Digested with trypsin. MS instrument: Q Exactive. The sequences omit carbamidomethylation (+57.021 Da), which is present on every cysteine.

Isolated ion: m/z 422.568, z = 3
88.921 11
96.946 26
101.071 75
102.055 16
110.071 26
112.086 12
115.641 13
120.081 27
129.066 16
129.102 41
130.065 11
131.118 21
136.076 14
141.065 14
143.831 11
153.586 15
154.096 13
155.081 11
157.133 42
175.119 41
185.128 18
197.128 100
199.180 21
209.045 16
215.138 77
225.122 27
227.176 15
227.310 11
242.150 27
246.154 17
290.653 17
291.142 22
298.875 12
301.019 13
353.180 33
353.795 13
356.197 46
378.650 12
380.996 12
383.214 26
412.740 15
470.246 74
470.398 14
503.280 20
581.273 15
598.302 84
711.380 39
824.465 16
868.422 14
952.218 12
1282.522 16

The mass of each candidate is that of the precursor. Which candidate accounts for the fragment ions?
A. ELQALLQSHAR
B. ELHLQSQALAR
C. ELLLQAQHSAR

A (ELQALLQSHAR). Matched b and y fragment ions: 9 for A, 2 for B and 4 for C.

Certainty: almost certain
Annotation: 175.119: y1; 246.154: y2; 383.214: y3; 470.246: y4; 598.302: y5; 711.380: y6; 356.197: y6^2; 824.465: y7; 412.740: y7^2; 581.273: y5-NH3; 290.653: y5-H2O^2; 291.142: y5-NH3^2; 503.280: y9-H2O^2; 225.122: b2-H2O; 353.180: b3-H2O; 102.055: a1; 215.138: a2; 157.133: int. AL-CO; 185.128: int. AL; 199.180: int. LL-CO; 227.176: int. LL; 242.150: int. LQ; 101.071: imm Q; 110.071: imm H; 112.086: imm R-NH3